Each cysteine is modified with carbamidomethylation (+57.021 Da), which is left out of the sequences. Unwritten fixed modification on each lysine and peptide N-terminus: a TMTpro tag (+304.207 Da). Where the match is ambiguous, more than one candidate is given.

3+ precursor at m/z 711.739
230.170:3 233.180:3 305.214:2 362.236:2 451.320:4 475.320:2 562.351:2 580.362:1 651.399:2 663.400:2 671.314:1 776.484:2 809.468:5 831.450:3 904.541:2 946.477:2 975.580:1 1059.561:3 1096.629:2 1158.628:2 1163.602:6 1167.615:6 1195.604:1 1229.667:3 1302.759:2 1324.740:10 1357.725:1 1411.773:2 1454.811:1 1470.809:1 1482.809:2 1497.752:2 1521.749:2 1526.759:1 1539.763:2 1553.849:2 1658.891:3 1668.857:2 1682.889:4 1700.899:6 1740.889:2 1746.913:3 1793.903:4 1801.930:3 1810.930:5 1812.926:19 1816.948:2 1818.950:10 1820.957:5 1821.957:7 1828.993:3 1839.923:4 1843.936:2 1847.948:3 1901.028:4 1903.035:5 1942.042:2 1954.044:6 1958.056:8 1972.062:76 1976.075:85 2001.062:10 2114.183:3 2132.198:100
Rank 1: GLSTLQAVLDSAAEK, carrying a sodium ion in place of a proton (+21.982 Da) at an undetermined site - 40%; else anything else - 60%
Observed mass: 2132.195 Da
Labelled peaks: 451.32: y1 | 580.36: y2 | 651.40: y3 | 809.47: y5 | 946.48: y6 | 1059.56: y7 | 1158.63: y8 | 1229.67: y9 | 1357.73: y10 | 1470.81: y11 | 1658.89: y13 | 362.24: b1 | 475.32: b2 | 562.35: b3 | 663.40: b4 | 776.48: b5 | 904.54: b6 | 975.58: b7 | 1324.74: b10 | 1411.77: b11 | 1482.81: b12 | 1553.85: b13 | 1682.89: b14 | 1454.81: a12 | 305.21: cleaved tag

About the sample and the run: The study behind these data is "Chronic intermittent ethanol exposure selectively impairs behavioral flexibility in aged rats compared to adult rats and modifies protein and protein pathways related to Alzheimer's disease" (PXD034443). The sample comes from Rattus norvegicus. Sample details: material: hippocampus; time: aged (70 weeks old at start); tmt mix: ethanol gavage and water gavage rats; fraction: 12. Proteolysis: trypsin. Instrument | Q Exactive HF.